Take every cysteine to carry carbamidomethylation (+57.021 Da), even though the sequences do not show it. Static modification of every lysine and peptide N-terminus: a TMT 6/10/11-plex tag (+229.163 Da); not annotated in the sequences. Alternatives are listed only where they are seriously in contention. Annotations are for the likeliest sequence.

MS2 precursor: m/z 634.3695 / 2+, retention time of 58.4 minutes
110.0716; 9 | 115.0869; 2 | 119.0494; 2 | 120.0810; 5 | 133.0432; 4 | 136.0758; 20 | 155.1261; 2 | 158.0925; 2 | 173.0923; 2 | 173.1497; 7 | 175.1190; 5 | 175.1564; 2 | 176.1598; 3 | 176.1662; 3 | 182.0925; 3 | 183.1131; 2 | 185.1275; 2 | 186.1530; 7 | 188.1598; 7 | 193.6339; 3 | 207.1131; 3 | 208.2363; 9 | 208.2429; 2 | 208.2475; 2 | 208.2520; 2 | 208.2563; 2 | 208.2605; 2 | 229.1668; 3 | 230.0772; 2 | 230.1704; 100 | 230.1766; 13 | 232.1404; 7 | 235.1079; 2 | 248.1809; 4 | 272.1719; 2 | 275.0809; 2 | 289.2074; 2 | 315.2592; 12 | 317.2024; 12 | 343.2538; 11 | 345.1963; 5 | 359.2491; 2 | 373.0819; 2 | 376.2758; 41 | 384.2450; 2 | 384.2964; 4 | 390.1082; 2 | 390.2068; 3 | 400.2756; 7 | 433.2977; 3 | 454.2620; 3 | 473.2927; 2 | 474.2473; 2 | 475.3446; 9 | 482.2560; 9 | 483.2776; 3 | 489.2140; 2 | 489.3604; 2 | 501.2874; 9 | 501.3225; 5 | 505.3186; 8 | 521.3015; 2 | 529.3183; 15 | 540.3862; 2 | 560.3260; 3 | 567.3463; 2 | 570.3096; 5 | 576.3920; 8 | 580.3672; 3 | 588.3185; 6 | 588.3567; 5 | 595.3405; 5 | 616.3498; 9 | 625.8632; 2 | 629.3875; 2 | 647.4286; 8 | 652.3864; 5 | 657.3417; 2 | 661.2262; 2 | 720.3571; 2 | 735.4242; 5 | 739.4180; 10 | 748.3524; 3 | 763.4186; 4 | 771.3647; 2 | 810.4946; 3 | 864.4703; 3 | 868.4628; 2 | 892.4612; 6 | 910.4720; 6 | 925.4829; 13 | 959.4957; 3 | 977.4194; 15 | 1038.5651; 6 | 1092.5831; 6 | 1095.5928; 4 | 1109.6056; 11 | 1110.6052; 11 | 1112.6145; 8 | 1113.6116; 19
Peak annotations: 376.2758 -> y1 | 505.3186 -> y2 | 652.3864 -> y3 | 739.4180 -> y4 | 868.4628 -> y5 | 925.4829 -> y6 | 343.2538 -> b1 | 400.2756 -> b2 | 529.3183 -> b3 | 616.3498 -> b4 | 763.4186 -> b5 | 892.4612 -> b6 | 359.2491 -> y1-NH3 | 315.2592 -> a1 | 501.3225 -> a3 | 588.3567 -> a4 | 735.4242 -> a5 | 864.4703 -> a6 | 120.0810 -> imm. F | 230.1704 -> whole tag
Assignment: LGESFEK (0.99)
Modifications: only the fixed ones; Monoisotopic mass: 1266.7225 Da; Precursor mass error: +1.5 ppm; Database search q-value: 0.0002; Measured neutral mass: 1266.724 Da; Order taken from the database: none

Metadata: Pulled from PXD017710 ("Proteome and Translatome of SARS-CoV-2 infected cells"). The sample comes from Homo sapiens. Conditions of this sample: run type: fraction series; material: cells; fraction: 4. Digestion protease: trypsin. Acquisition: HCD on Q Exactive HF.